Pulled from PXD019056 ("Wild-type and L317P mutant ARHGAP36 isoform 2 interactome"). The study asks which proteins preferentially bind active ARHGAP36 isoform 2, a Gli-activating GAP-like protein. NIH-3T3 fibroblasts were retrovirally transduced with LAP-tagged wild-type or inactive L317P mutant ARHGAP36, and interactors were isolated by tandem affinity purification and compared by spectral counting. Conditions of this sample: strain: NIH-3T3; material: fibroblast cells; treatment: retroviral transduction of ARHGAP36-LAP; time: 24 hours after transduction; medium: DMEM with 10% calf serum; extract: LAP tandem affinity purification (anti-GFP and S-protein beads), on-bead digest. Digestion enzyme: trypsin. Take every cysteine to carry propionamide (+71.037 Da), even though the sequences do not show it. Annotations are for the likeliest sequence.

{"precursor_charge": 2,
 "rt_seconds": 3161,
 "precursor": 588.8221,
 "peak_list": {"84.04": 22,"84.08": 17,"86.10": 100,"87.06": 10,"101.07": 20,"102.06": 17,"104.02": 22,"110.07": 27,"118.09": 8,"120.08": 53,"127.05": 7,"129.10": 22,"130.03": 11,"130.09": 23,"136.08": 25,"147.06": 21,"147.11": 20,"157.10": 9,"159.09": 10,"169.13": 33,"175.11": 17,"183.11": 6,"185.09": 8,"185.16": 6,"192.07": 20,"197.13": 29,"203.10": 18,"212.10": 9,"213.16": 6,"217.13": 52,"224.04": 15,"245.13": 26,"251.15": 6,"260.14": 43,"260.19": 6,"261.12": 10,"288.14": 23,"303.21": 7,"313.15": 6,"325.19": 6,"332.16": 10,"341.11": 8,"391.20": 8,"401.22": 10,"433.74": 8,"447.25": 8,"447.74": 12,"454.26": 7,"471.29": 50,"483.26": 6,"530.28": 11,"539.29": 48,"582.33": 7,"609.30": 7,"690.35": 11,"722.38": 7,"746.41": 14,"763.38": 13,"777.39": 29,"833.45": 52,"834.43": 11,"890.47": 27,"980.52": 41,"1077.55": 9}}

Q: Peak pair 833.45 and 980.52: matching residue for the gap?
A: With a residue mass of 147.07, phenylalanine (F) matches the gap of 147.07.

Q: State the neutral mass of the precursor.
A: Evaluating 2 × (m/z − 1.00728) gives 1175.630 Da.

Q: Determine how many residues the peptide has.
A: It has 10 residues.

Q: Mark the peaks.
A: 147.11 (y1 +K), 260.19 (y2 +L), 471.29 (y4 +PN), 833.45 (y7 +SFQ), 980.52 (y8 +F), 539.29 (y9^2 +P), 197.13 (b2 +VP), 129.10 (y1-H2O), 130.09 (y1-NH3), 454.26 (y4-NH3), 530.28 (y9-H2O^2), 169.13 (a2), 212.10 (internal PN), 217.13 (internal PF-CO), 245.13 (internal PF), 325.19 (internal PNL), 332.16 (internal PFS), 84.04 (imm. Q-NH3), 84.08 (imm. K-NH3), 86.10 (imm. L/I), 87.06 (imm. N), 101.07 (imm. Q), 120.08 (imm. F)

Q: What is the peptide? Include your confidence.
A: VPFSFQPNLK [confident]